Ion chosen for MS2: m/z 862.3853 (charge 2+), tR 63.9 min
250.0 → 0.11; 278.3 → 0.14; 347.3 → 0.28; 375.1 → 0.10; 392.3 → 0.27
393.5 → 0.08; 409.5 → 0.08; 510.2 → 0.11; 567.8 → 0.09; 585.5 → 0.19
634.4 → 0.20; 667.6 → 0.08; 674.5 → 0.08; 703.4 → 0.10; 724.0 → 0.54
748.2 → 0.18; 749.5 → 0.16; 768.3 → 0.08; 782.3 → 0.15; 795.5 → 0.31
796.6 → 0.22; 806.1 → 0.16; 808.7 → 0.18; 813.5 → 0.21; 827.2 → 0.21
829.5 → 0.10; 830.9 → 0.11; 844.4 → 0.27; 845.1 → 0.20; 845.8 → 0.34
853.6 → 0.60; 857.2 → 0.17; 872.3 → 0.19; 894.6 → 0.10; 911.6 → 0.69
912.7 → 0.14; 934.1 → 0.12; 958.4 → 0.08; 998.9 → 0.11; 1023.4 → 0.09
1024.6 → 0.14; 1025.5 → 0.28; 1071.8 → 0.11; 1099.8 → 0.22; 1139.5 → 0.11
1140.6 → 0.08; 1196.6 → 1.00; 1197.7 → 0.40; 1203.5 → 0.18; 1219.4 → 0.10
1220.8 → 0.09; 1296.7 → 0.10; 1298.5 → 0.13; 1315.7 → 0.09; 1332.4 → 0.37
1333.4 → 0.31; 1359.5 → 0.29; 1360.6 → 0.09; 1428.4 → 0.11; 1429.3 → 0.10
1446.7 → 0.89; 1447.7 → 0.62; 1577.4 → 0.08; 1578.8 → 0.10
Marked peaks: 1196.6 is y10; 1446.7 is y12; 911.6 is y7; 1447.7 is y12+i; 853.6 is p-H2O^2; 724.0 is y12^2; 1197.7 is y10+i; 347.3 is b3-H2O; 392.3 is y3; 813.5 is b7; 634.4 is y5; 585.5 is b5; 1024.6 is y8; 912.7 is y7+i; 278.3 is y2 or b2; 510.2 is b4-H2O; 1139.5 is y9; 1315.7 is b11-NH3; 1140.6 is y9+i; 393.5 is y3+i; 958.4 is b8-H2O
Suggested sequence: NYSYGDLYNEINMK, probability 99%
Explained intensity: 50%
Residues the ladder does not order: N1-Y2, S3-Y4, Y8-N9, E10-I11, N12-K14

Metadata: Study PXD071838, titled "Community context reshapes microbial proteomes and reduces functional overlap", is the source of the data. For digestion, trypsin was used. Peptides were fragmented with CID. The fragment scans are low resolution (about ±0.5 m/z).